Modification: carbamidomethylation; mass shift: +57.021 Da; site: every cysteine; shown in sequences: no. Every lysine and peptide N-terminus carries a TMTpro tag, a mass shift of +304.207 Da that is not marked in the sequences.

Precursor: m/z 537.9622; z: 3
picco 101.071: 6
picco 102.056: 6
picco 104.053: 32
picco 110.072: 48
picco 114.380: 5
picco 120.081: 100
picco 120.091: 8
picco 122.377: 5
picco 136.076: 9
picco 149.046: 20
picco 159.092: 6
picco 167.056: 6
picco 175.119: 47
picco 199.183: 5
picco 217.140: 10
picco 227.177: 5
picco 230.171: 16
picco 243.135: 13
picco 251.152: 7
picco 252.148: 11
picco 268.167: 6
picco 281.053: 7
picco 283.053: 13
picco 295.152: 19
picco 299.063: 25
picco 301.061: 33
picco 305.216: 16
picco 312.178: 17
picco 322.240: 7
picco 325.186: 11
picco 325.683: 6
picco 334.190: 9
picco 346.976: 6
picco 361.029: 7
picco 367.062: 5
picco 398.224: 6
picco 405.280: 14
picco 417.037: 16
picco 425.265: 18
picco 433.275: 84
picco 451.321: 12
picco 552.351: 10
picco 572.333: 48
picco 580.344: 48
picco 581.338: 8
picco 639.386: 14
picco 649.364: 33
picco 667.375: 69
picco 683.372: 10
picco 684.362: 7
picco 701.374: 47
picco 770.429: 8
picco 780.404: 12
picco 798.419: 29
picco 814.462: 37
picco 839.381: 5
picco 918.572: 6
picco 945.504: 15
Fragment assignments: y1 +R = 175.119, y2 +H = 312.178, y3 +L = 425.265, y4 +F = 572.333, y5 +E = 701.374, y6 +L = 814.462, y7 +M = 945.504, b1 +Q = 433.275, b2 +F = 580.344, b3 +S = 667.375, b4 +M = 798.419, y2-NH3 = 295.152, y5-H2O = 683.372, b3-H2O = 649.364, b4-H2O = 780.404, a1 = 405.280, a2 = 552.351, a3 = 639.386, LE internal = 243.135, LH internal = 251.152, immonium Q = 101.071, immonium E = 102.056, immonium M = 104.053, immonium H = 110.072, immonium F = 120.081, tag ion = 305.216
Match: QFSMLEFLHR (99%)
Formula: C68[13C]7H115N17[15N]2O18S
Explained intensity: 72%
Bond coverage: 9 of 9
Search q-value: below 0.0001
From protein: Acid-sensing ion channel 2 (Asic2, Q925H0)
Organism: Mus musculus
Order taken from the database: none

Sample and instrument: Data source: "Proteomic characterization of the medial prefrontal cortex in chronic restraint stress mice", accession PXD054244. organism=Mus musculus. Experimental condition: material: medial prefrontal cortex. The protein sample was treated with trypsin for digestion. The instrument used was Orbitrap Fusion Lumos.